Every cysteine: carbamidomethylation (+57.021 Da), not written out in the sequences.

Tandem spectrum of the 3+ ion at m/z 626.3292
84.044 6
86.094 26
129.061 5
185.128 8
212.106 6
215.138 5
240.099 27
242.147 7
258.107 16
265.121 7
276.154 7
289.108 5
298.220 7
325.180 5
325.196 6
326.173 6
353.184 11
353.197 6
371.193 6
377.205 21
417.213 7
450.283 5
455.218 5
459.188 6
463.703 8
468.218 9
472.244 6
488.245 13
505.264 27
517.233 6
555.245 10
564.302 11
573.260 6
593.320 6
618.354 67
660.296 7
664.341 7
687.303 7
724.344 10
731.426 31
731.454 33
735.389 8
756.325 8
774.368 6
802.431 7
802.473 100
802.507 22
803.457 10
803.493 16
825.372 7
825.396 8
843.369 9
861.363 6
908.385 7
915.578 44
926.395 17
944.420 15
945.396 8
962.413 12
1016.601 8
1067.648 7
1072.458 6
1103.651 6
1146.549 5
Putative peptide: EQLDSSNSTIAILQTEK (almost certain, 99%)
Mods: none
Calculated monoisotopic mass: 1875.9426 Da
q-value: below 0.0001
Protein's organism: Homo sapiens
Fragment matches:
Imm-E-18: 84.044
Imm-L/I: 86.094
int. IA: 185.128
int. TI: 215.138
b2-18: 240.099
b2: 258.107
y2: 276.154
b3-18: 353.184
b3: 371.193
y3: 377.205
b4-18: 468.218
int. LQTE: 472.244
y4-17: 488.245
y4: 505.264
b5-18: 555.245
b5: 573.260
y5: 618.354
b6: 660.296
y6: 731.426
b7-18: 756.325
y7: 802.473
b8-18: 843.369
b8: 861.363
b9-18: 944.420
b9-17: 945.396
b9: 962.413
y9: 1016.601
y10: 1103.651
b11: 1146.549

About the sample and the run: Taxonomy: Homo sapiens. Proteolytic enzyme: trypsin. Spectra were acquired on TripleTOF 5600.